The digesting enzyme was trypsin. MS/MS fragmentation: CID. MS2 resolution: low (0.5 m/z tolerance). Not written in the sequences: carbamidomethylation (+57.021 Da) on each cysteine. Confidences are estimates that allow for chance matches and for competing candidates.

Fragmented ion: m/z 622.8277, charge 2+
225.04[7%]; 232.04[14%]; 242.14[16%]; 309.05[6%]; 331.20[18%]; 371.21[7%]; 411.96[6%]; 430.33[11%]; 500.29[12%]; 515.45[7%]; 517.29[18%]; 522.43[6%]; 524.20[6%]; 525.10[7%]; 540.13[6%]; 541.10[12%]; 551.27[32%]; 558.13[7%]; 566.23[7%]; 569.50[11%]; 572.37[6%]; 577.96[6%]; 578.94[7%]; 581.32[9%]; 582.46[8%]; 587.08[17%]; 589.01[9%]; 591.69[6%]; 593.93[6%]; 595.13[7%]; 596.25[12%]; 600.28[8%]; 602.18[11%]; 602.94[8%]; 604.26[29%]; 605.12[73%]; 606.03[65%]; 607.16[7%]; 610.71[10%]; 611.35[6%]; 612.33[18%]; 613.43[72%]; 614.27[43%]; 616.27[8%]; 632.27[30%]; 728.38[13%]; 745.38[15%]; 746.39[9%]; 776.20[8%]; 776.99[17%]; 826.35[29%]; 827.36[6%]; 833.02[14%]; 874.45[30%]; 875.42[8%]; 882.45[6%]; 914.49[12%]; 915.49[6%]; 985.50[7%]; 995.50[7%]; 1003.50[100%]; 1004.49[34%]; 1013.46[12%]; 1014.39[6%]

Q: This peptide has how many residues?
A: Residue count: 11.

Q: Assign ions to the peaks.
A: y2 232.04 | y3 331.20 | y4 430.33 | y5 517.29 | y6 632.27 | y7 745.38 | y8 874.45 | y9 1003.50 | y10^2 566.23 | b2 242.14 | b3 371.21 | b6 728.38 | b8 914.49 | b9 1013.46 | b2-NH3 225.04 | b5-NH3 596.25 | b9-H2O 995.50 | b4 or y5-NH3 500.29 | y7 isotope 746.39 | y8 isotope 875.42 | b8 isotope 915.49 | y9 isotope 1004.49 | b9 isotope 1014.39

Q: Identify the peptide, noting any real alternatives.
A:
1. LQEELDSVVGR, 99%

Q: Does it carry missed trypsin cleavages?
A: Zero missed sites.

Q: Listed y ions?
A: y2, y3, y4, y5, y6, y7, y8, y9 and y10.

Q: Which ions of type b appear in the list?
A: b2, b3, b6, b8 and b9.

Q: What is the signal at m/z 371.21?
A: m/z 371.21 is assigned as b3, that is, the first 3 residues (LQE), charge 1+.